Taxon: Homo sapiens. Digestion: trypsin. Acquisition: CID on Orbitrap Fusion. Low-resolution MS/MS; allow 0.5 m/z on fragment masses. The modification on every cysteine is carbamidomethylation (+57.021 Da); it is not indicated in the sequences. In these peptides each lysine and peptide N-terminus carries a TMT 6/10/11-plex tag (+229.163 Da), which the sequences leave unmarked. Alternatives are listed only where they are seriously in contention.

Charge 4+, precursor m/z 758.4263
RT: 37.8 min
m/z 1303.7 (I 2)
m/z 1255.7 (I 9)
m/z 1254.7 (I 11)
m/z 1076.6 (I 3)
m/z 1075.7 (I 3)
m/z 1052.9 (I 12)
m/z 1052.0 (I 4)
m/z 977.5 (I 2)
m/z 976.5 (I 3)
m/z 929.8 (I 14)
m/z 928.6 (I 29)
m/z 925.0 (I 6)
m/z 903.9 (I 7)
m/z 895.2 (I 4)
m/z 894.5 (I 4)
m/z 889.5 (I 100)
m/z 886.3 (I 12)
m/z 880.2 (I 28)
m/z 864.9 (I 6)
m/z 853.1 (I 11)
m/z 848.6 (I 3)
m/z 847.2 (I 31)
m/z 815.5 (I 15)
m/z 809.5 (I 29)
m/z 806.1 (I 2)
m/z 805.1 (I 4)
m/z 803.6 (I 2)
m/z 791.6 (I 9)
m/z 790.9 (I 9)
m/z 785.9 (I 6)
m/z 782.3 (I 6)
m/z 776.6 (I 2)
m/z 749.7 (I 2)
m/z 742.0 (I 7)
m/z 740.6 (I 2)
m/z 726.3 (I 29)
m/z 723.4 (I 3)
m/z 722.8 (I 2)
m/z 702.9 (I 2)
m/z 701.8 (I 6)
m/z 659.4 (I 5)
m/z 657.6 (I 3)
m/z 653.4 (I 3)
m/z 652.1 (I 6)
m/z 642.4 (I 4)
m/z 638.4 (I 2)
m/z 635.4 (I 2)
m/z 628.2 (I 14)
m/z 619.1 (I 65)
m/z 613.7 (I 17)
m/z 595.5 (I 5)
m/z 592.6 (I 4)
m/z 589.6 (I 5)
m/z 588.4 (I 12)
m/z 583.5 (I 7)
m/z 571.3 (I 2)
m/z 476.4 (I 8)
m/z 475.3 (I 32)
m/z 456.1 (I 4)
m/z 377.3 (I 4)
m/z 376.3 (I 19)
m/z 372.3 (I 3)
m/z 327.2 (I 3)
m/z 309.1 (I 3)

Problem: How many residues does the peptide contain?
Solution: 30 residues long.

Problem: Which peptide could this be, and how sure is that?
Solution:
- GAAAAATGQPGTAPAGTPGAPPLAGMAIVK (confidence 0.99)

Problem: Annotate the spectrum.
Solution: y1 376.3, y2 475.3, y3 588.4, y4 659.4, y10++ 613.7, y15++ 805.1, y17++ 889.5, y21++ 1052.0, b5 571.3, b6 642.4, b9 928.6, b13 1254.7, b17++ 790.9, y17-H2O++ 880.2, b20-H2O++ 894.5, y1 iso1 377.3, y2 iso1 476.4, y3 iso1 589.6, b13 iso1 1255.7

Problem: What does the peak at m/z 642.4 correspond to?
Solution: At m/z 642.4 the ion is b6, which denotes the first 6 residues (GAAAAA), charge 1+.

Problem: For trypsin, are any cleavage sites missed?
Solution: No missed sites.

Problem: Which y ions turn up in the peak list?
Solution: y1, y2, y3, y4, y10, y15, y17 and y21.

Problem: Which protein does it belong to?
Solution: Transcription intermediary factor 1-beta (TRIM28, Q13263), residues 525 to 554.